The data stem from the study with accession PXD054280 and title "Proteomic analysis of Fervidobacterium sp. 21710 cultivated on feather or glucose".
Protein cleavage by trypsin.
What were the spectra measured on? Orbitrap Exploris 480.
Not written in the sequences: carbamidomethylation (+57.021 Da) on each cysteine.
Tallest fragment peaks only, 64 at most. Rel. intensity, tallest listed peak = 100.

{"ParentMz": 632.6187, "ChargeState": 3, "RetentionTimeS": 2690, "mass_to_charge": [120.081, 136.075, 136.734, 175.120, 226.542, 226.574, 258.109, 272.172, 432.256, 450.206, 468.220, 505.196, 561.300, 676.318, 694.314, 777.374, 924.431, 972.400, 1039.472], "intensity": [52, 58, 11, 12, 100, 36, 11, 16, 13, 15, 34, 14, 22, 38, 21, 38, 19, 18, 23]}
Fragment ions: 175.120 -> y1 | 432.256 -> y4 | 561.300 -> y5 | 676.318 -> y6 | 777.374 -> y7 | 924.431 -> y8 | 1039.472 -> y9 | 468.220 -> b5 | 694.314 -> b7 | 972.400 -> b9 | 450.206 -> b5-H2O | 505.196 -> internal-PEYD | 120.081 -> imm(F) | 136.075 -> imm(Y)
Putative peptide: HATGTPEYDFTDETGVR (99%)
PTMs: none
Elemental formula: C81H118N22O31
Monoisotopic mass: 1894.8333 Da
Precursor mass error: +0.5 ppm
Share of listed intensity explained: 68%
Bond coverage: 9 of 16
Precursor neutral mass: 1894.834 Da
Residues whose order the peaks leave open: H1-T5, P6-E7, T14-V16